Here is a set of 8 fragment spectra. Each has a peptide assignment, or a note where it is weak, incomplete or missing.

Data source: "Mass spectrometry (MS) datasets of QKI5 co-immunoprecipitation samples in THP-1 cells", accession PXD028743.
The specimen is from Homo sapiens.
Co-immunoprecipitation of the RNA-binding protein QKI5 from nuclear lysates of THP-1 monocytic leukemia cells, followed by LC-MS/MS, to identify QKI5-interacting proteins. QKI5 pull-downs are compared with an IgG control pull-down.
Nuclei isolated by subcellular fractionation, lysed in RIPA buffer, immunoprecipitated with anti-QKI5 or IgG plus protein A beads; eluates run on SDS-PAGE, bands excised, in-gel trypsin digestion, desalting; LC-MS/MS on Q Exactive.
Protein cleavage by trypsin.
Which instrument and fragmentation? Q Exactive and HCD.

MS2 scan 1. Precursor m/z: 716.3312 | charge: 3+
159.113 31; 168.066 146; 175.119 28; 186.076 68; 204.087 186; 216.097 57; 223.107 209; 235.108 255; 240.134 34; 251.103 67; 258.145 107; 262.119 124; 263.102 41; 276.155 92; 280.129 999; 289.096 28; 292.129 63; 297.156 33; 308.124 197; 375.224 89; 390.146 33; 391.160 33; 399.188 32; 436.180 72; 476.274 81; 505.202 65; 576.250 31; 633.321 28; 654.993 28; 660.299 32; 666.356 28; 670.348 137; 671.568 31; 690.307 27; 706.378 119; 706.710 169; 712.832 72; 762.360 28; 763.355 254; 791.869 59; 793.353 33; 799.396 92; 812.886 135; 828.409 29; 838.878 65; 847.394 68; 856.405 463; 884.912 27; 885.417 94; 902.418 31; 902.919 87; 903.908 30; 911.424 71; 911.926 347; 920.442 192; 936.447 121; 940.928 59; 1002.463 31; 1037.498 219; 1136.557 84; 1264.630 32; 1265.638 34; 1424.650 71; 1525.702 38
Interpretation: no peptide assigned
Precursor neutral mass: 2145.972 Da

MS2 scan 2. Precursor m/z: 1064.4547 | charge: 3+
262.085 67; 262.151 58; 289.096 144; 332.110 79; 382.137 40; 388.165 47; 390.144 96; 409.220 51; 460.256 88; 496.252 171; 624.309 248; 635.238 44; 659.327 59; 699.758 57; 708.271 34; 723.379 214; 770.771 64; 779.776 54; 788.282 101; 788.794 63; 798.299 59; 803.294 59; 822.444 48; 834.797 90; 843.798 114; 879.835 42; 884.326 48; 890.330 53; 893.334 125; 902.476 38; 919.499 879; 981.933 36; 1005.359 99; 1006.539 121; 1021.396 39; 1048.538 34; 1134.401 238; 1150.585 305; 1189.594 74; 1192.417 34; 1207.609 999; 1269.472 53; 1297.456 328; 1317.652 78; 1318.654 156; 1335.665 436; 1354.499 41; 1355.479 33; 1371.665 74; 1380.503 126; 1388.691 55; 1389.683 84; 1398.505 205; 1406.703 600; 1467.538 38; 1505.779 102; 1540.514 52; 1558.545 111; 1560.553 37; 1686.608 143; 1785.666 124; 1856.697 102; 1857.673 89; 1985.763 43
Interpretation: SDEYNSH[+57.0215]DEYTC[+57.0215]QVAQGSGSPVVQSFSR (prob. 0.65)
Precursor neutral mass: 3190.342 Da
Peaks accounted for:
- y2, 262.151
- y3, 409.220
- y4, 496.252
- y5, 624.309
- y6, 723.379
- y7, 822.444
- y8, 919.499
- y8^2+, 460.256
- y9, 1006.539
- y11, 1150.585
- y12, 1207.609
- y13, 1335.665
- y14, 1406.703
- y15, 1505.779
- b3, 332.110
- b7, 890.330
- b8, 1005.359
- b9, 1134.401
- b10, 1297.456
- b11, 1398.505
- b11^2+, 699.758
- b12, 1558.545
- b12^2+, 779.776
- b13, 1686.608
- b13^2+, 843.798
- b14, 1785.666
- b14^2+, 893.334
- b15, 1856.697
- b17^2+, 1021.396
- y8-NH3, 902.476
- y12-H2O, 1189.594
- y13-H2O, 1317.652
- y13-NH3, 1318.654
- y13-H2O^2+, 659.327
- y14-H2O, 1388.691
- y14-NH3, 1389.683
- b11-H2O, 1380.503
- b12-H2O, 1540.514
- b12-H2O^2+, 770.771
- b13-H2O^2+, 834.797
- b14-H2O^2+, 884.326
- a10, 1269.472
- int(TC[+57.0215]), 262.085
- int(C[+57.0215]Q), 289.096
- int(C[+57.0215]QV), 388.165
- int(TC[+57.0215]Q), 390.144

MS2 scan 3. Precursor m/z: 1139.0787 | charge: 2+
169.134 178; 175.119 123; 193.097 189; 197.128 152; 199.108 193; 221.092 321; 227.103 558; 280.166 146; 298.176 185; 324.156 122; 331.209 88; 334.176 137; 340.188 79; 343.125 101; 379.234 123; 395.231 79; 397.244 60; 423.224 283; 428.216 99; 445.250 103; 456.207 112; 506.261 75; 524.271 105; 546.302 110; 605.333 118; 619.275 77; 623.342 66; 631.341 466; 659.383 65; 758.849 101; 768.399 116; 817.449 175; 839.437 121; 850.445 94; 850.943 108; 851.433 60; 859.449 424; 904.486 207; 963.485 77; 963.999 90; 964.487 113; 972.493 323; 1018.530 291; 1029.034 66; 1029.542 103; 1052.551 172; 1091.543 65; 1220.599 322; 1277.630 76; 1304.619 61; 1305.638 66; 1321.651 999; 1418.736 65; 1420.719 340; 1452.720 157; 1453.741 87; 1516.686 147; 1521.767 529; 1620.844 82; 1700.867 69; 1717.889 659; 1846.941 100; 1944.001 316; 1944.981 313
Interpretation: GYLPEPVTVTW[+15.9949]NSGTLTNGVR (prob. 0.90)
PTMs: oxidation on W11
Formula: C101H157N27O33
Theoretical neutral mass: 2276.1437 Da
Intensity explained: 75%
Bonds covered: 17 of 20
Precursor neutral mass: 2276.143 Da
Peaks accounted for:
- y1, 175.119
- y3, 331.209
- y4, 445.250
- y5, 546.302
- y6, 659.383
- y8, 817.449
- y9, 904.486
- y10, 1018.530
- y11, 1220.599
- y12, 1321.651
- y13, 1420.719
- y14, 1521.767
- y15, 1620.844
- y16, 1717.889
- y16^2+, 859.449
- y17, 1846.941
- y18, 1944.001
- y18^2+, 972.493
- y19^2+, 1029.034
- b2, 221.092
- b3, 334.176
- y12-NH3, 1304.619
- y16-NH3, 1700.867
- y16-H2O^2+, 850.445
- y16-NH3^2+, 850.943
- y18-H2O^2+, 963.485
- b8-H2O, 839.437
- a2, 193.097
- int(PV-CO), 169.134
- int(PV), 197.128
- int(PE-CO), 199.108
- int(PE), 227.103
- int(PVT-H2O), 280.166
- int(PVT), 298.176
- int(PEP), 324.156
- int(LPE), 340.188
- int(PVTV), 397.244
- int(PEPV), 423.224
- int(PEPVT), 524.271
- int(PEPVTV), 623.342
- y19^2+ iso1, 1029.542

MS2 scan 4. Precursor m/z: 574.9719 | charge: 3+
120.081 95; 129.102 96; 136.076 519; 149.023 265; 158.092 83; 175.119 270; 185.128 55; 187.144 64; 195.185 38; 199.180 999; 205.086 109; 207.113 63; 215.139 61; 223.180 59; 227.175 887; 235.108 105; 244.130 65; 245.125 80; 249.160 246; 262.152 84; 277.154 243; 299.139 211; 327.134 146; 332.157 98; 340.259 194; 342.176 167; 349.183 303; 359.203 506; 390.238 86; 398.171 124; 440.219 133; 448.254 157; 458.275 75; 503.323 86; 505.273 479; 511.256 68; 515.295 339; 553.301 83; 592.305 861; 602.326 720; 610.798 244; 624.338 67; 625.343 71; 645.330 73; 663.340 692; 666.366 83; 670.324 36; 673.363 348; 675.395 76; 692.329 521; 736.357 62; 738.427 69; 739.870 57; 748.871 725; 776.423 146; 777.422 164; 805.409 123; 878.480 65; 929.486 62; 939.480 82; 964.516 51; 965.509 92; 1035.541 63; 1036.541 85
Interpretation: none found
Precursor neutral mass: 1721.894 Da

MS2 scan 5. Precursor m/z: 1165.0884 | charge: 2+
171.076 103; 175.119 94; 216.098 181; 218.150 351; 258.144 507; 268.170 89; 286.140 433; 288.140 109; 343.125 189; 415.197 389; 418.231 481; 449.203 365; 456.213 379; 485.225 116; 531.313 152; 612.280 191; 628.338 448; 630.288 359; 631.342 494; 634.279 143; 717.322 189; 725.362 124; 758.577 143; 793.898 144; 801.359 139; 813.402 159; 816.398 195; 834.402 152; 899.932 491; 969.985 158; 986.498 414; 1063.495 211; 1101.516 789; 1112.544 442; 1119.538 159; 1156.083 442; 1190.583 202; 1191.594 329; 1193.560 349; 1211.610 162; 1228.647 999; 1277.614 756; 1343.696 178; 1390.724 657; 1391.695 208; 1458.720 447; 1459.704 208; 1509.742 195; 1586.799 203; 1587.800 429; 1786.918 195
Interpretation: N[-17.0265]GFIQSLKDDPSQSANLLAEAK (prob. 0.35)
Precursor neutral mass: 2328.162 Da
Peaks accounted for:
- y2, 218.150
- y4, 418.231
- y5, 531.313
- y12, 1228.647
- y13, 1343.696
- y14, 1458.720
- y15, 1586.799
- y15^2+, 793.898
- y17, 1786.918
- b4, 415.197
- b6, 630.288
- b9, 986.498
- b10, 1101.516
- b17^2+, 899.932
- y12-NH3, 1211.610
- b6-H2O, 612.280
- b7-H2O, 725.362
- b16-H2O^2+, 834.402
- parent-H2O^2+, 1156.083
- int(QS), 216.098

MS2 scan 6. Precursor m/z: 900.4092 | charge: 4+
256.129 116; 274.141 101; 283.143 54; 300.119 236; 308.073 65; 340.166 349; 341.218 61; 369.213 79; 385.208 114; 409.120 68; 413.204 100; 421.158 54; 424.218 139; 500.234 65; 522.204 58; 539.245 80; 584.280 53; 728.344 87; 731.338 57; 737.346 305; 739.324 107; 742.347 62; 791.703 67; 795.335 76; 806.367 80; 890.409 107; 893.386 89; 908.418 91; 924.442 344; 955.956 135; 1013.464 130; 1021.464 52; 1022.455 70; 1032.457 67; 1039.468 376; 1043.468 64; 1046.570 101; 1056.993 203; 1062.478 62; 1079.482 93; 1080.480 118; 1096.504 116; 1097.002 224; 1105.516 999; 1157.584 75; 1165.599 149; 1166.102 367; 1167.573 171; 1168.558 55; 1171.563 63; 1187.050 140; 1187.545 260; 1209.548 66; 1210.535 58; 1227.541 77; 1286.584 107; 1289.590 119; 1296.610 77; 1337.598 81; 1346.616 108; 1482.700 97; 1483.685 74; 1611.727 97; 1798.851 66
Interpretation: SVSLTC[+57.0215]M[+15.9949]INGFYPSDISVEWEKN[+0.9840]GKAEDNYK (prob. 0.99)
PTMs: carbamidomethylation on C6, oxidation on M7 and deamidation on N23
Formula: C157H236N38O55S2
Theoretical neutral mass: 3597.6280 Da
Intensity explained: 70%
Bonds covered: 19 of 30
Precursor neutral mass: 3597.608 Da
Peaks accounted for:
- y3, 424.218
- y4, 539.245
- y6, 739.324
- y8, 924.442
- y9, 1039.468
- y10, 1167.573
- y10^2+, 584.280
- y11, 1296.610
- y12, 1482.700
- y13, 1611.727
- y13^2+, 806.367
- y16^2+, 955.956
- y17^2+, 1013.464
- y18^2+, 1056.993
- y19^2+, 1105.516
- y19^3+, 737.346
- y20^2+, 1187.050
- y20^3+, 791.703
- b3, 274.141
- b7, 795.335
- b8, 908.418
- b9, 1022.455
- b10, 1079.482
- y9-H2O, 1021.464
- y19-H2O^2+, 1096.504
- y19-NH3^2+, 1097.002
- y23-NH3^2+, 1337.598
- b3-H2O, 256.129
- b4-H2O, 369.213
- b7-CH4SO, 731.338
- b8-H2O, 890.409
- int(PSD), 300.119
- int(C[+57.0215]M[+15.9949]), 308.073
- int(TC[+57.0215]M[+15.9949]), 409.120
- int(PSDI), 413.204
- int(C[+57.0215]M[+15.9949]I), 421.158
- int(PSDIS), 500.234
- int(LTC[+57.0215]M[+15.9949]), 522.204
- b10 iso1, 1080.480
- y20^2+ iso1, 1187.545

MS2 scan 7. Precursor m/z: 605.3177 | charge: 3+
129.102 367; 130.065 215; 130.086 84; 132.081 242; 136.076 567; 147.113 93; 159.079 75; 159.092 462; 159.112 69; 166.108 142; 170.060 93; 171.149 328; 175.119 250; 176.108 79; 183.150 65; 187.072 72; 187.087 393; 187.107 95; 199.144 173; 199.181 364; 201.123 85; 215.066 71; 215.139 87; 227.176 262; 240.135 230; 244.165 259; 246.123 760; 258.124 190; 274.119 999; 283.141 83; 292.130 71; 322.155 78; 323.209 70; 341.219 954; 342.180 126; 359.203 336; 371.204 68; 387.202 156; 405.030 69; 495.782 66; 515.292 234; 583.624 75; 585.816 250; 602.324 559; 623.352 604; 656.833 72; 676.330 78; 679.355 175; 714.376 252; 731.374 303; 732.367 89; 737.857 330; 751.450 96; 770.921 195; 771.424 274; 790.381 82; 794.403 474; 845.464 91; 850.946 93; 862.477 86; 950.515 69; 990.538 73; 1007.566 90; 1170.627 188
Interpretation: LLIY[+79.9663]KASTLESGVPSR (prob. 0.75) / LLIYKAST[+79.9663]LESGVPSR (prob. 0.10) / LLIYKAS[+79.9663]TLESGVPSR (prob. 0.10)
Precursor neutral mass: 1812.931 Da
Peaks accounted for for the first candidate:
- y1, 175.119
- y3, 359.203
- y5, 515.292
- y6, 602.324
- y7, 731.374
- y13^2+, 737.857
- y14^2+, 794.403
- y15^2+, 850.946
- b2, 227.176
- y3-NH3, 342.180
- a2, 199.181
- imm Y, 136.076

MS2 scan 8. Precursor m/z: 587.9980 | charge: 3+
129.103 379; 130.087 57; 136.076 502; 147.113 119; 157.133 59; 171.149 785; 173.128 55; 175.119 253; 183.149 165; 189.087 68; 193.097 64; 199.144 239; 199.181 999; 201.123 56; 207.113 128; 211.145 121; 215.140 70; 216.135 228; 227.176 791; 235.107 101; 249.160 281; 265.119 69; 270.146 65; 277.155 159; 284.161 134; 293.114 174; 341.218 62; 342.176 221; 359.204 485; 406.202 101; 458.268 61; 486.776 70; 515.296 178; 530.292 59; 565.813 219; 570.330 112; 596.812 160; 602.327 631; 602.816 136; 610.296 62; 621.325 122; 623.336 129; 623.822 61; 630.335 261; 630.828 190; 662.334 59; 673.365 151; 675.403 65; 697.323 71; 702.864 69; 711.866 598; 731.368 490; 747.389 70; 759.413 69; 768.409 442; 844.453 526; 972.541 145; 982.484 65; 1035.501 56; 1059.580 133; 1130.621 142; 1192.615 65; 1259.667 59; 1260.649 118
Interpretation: LLIYK[+42.0106]ASSLESGVPSR (prob. 0.30)
Precursor neutral mass: 1760.972 Da
Peaks accounted for:
- y1, 175.119
- y3, 359.204
- y4, 458.268
- y5, 515.296
- y6, 602.327
- y7, 731.368
- y8, 844.453
- y12, 1259.667
- y12^2+, 630.335
- y13^2+, 711.866
- y14^2+, 768.409
- b2, 227.176
- y3-NH3, 342.176
- y12-H2O^2+, 621.325
- y13-H2O^2+, 702.864
- a2, 199.181
- int(SL-CO), 173.128
- int(SL), 201.123
- int(IY-CO), 249.160
- int(IY), 277.155
- int(VPS), 284.161
- imm Y, 136.076